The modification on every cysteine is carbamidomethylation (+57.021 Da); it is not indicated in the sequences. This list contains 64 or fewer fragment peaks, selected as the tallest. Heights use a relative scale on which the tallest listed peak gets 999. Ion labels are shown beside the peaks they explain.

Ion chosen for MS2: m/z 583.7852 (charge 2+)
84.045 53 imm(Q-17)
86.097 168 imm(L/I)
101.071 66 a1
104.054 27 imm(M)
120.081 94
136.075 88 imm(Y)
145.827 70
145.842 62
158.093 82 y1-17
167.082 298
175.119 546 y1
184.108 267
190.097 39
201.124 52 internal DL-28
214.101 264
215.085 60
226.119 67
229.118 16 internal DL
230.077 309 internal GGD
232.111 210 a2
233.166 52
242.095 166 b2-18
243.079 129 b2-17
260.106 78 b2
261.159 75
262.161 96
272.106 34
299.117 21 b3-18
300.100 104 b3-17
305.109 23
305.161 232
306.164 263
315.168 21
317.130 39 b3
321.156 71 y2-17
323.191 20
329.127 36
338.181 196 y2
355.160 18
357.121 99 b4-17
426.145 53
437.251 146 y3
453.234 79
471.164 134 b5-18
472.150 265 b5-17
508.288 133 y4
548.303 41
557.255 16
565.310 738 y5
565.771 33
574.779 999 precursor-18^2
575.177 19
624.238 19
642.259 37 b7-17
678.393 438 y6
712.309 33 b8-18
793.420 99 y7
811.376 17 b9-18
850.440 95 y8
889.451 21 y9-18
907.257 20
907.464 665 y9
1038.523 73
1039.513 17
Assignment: QMGGDLGAVYR, 99%
PTMs: none | Elemental formula: C49H79N15O16S | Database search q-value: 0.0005 | Protein: arginine kinase (PSYICH_LOCUS4145, A0A9P0CNS8) | Protein positions: 234-244 | Taxon: Psylliodes chrysocephalus | Measured neutral mass: 1165.556 Da | Specificity: one end was not made by the enzyme | Stretches of unproven order: Q1-M2

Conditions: The biological source of the sample is Psylliodes chrysocephalus. Sample details: material: whole body, adult females (pool of 4). Protease for the digest: trypsin. Setup: Q Exactive, HCD.